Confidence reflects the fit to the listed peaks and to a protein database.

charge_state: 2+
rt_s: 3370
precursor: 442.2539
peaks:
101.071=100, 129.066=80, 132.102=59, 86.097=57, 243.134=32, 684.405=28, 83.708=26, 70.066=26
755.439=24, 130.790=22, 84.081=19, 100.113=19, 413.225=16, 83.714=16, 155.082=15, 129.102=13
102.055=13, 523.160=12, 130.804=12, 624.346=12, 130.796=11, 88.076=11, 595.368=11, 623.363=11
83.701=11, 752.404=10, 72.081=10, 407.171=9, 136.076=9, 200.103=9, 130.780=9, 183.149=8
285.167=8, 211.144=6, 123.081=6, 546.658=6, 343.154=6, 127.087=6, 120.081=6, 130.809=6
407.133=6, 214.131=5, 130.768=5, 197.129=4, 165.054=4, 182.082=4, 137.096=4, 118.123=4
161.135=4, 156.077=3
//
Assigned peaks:
imm(P)	70.066
imm(L/I)	86.097
a2	101.071
imm(E)	102.055
b2	129.066
y1	132.102
int. PL-CO	183.149
b3	200.103
int. PL	211.144
int. GR	214.131
y2-H2O	243.134
int. AGR	285.167
b5	413.225
a7	595.368
b7	623.363
y6	684.405
b8	752.404
y7	755.439
Top candidate: GAAGRPLEL
Estimated probability: 99%
PTMs: none | Calculated mass: 882.4923 Da | Precursor mass error: +1.1 ppm | Matched intensity: 62% | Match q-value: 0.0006 | Protein: Lamina-associated polypeptide 2, isoforms beta/gamma (TMPO, P42167) | Residues: 369-377 | Organism: Homo sapiens | Residues the ladder does not order: G1-A2, G4-R5, P6-L7

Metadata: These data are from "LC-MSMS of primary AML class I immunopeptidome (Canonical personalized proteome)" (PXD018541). The sample derives from Homo sapiens. The sample: material: leukemic blasts; clinical group: acute myeloid leukemia; extract: MHC class I peptides. Prep note: protease digestion skipped. Measured on Q Exactive HF.